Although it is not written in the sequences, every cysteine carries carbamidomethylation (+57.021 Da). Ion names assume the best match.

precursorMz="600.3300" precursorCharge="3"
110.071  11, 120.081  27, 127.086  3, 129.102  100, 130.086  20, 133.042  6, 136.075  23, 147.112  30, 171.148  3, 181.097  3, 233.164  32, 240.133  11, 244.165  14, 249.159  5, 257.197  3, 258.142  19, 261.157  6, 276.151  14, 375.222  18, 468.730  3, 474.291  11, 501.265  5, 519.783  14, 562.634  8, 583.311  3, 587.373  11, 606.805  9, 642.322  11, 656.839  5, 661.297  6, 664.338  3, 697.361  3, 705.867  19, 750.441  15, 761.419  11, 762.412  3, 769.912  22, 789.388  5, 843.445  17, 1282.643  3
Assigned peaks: y1 +K = 147.112, y2 +E = 276.151, y3 +V = 375.222, y4 +V = 474.291, y5 +I = 587.373, y6 +Y = 750.441, y8²⁺ +CK = 519.783, y10 +ED = 1282.643, y11²⁺ +K = 705.867, y12²⁺ +K = 769.912, y13²⁺ +F = 843.445, y13³⁺ = 562.634, b2 +IF = 261.157, b6 = 761.419, b9²⁺ +CKY = 606.805, b12²⁺ +IVV = 762.412, y1-H2O = 129.102, y1-NH3 = 130.086, y2-H2O = 258.142, y11-NH3²⁺ = 697.361, a2 = 233.164, int(KK) = 257.197, int(KKED) = 501.265, imm(F) = 120.081, imm(C(cam)) = 133.042, imm(Y) = 136.075
Proposed peptides:
* IFKKEDCKYIVVEK (99%)
Modified residues: only the fixed ones
Calculated mass: 1797.9699 Da
Share of listed intensity explained: 84%
Bond coverage: 11 of 13
Protein's organism: Homo sapiens
Neutral mass: 1797.968 Da
Stretches of unproven order: E5-D6, C7-K8

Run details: Sample origin: Homo sapiens. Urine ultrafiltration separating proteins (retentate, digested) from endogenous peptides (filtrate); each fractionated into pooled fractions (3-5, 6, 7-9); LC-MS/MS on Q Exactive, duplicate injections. The sample: material: urine; clinical group: healthy; extract: protein fraction (ultrafiltration retentate, digested); fraction: fraction 7-9; method: LC-MS/MS, Q Exactive. The fragments were produced by HCD.